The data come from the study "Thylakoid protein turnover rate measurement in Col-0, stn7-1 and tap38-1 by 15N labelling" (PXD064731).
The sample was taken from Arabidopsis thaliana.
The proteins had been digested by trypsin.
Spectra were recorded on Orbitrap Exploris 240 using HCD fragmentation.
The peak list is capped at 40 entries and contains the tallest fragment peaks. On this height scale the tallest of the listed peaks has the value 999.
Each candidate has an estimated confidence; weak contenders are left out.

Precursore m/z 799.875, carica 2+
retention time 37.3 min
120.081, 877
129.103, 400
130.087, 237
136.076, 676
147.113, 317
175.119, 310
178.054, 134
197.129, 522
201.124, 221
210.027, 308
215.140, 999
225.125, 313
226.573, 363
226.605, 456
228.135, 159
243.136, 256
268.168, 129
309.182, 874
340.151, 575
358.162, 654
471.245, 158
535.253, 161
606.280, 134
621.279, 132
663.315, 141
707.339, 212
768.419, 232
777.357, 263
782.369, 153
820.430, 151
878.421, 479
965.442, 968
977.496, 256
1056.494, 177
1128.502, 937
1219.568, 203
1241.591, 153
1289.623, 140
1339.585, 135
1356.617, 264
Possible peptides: {"EIDLYSTNQDC(cam)IK": 0.99}
Modified residues: carbamidomethylation on C11
Molecular formula: C67H107N17O26S
Calculated monoisotopic mass: 1597.7294 Da
Share of listed intensity explained: 53%
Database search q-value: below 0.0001
Matched peaks:
147.113  y1
535.253  y4
663.315  y5
777.357  y6
965.442  y8
1128.502  y9
1241.591  y10
1356.617  y11
243.136  b2
358.162  b3
471.245  b4
129.103  y1-H2O
130.087  y1-NH3
1339.585  y11-NH3
225.125  b2-H2O
340.151  b3-H2O
215.140  a2
136.076  immonium Y